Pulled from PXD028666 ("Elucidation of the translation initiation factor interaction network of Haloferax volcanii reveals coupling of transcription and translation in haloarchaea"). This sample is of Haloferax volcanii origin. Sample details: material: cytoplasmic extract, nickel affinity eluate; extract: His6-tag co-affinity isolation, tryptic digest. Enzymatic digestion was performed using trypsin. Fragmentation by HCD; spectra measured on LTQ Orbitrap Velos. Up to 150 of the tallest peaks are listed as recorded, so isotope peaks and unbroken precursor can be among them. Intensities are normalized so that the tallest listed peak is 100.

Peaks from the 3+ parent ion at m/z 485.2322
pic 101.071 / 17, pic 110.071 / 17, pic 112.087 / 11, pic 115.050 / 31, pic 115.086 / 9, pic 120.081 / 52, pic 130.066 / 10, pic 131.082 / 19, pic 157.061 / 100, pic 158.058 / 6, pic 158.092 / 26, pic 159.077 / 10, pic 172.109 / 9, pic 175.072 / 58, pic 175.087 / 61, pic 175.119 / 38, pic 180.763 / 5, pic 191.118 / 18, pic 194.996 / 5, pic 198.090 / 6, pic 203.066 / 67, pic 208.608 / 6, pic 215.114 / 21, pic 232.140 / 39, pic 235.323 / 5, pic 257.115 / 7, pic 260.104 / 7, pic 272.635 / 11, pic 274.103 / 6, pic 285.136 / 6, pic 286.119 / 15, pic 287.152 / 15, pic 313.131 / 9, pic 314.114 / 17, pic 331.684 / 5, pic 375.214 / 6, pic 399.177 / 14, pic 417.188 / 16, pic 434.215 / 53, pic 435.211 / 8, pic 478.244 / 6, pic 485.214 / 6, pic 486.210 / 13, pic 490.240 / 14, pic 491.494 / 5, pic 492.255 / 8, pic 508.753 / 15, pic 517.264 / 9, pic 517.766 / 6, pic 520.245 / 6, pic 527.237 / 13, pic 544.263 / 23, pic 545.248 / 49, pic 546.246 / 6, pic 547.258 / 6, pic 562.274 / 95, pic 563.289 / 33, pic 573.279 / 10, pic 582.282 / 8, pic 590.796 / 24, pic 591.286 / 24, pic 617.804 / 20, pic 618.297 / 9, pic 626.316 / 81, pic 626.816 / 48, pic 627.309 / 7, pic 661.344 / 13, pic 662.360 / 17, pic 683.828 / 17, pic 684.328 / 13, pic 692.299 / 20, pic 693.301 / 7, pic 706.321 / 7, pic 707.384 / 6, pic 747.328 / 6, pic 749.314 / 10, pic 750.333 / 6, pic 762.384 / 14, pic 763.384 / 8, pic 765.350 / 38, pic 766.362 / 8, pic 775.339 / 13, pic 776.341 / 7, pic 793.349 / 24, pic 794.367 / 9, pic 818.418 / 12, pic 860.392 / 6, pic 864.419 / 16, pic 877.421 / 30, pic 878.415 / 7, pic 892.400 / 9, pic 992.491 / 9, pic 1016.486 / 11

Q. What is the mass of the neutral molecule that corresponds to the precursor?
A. Applying (m/z − 1.00728) × 3 yields 1452.675 Da.

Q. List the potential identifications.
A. SDAFRDTVQW[Oxidation]GR (90%)

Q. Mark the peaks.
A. 175.119 is y1, 232.140 is y2, 434.215 is y3, 562.274 is y4, 661.344 is y5, 762.384 is y6, 877.421 is y7, 517.264 is y8²⁺, 590.796 is y9²⁺, 626.316 is y10²⁺, 683.828 is y11²⁺, 203.066 is b2, 274.103 is b3, 692.299 is b6, 793.349 is b7, 158.092 is y1-NH3, 215.114 is y2-NH3, 417.188 is y3-NH3, 544.263 is y4-H2O, 545.248 is y4-NH3, 860.392 is y7-NH3, 1016.486 is y8-NH3, 508.753 is y8-NH3²⁺, 582.282 is y9-NH3²⁺, 617.804 is y10-NH3²⁺, 775.339 is b7-H2O, 175.072 is a2, 765.350 is a7, 260.104 is int(W[Oxidation]G), 375.214 is int(AFR), 490.240 is int(DAFR), 101.071 is imm Q, 112.087 is imm R-NH3, 120.081 is imm F, 517.766 is y8²⁺ M+1, 626.816 is y10²⁺ M+1, 684.328 is y11²⁺ M+1, 693.301 is b6 M+1, 763.384 is y6 M+1, 776.341 is b7-H2O M+1

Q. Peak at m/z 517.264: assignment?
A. Ion y8²⁺ is the peak at m/z 517.264: the last 8 residues (RDTVQWGR), charge 2+.